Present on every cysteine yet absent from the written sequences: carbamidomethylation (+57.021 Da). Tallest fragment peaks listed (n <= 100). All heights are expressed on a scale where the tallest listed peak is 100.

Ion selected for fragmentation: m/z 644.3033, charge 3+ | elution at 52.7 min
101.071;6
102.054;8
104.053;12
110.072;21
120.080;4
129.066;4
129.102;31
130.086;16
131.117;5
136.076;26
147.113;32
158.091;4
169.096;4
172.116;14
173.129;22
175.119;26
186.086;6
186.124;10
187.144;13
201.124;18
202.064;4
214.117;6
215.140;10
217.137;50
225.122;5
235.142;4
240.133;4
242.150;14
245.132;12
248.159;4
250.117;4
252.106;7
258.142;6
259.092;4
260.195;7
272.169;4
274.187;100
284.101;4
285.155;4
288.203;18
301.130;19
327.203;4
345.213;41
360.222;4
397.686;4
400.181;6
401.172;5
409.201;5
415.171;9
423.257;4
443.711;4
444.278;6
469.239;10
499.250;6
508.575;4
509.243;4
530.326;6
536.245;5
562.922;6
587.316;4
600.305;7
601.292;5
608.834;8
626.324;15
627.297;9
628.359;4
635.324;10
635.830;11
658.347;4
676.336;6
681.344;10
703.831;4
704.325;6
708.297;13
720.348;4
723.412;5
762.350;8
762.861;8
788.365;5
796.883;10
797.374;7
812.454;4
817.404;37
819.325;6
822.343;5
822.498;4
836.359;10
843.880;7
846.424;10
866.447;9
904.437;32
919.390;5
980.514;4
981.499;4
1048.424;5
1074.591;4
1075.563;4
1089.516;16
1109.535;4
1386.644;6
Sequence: unidentified

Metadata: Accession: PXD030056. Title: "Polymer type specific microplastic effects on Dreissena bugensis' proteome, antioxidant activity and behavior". Species: Dreissena rostriformis bugensis. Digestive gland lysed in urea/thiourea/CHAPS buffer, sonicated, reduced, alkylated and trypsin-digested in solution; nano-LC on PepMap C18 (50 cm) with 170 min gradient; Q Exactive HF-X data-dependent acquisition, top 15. Experimental condition: material: digestive gland. The digestion used trypsin. Instrument: Q Exactive HF-X.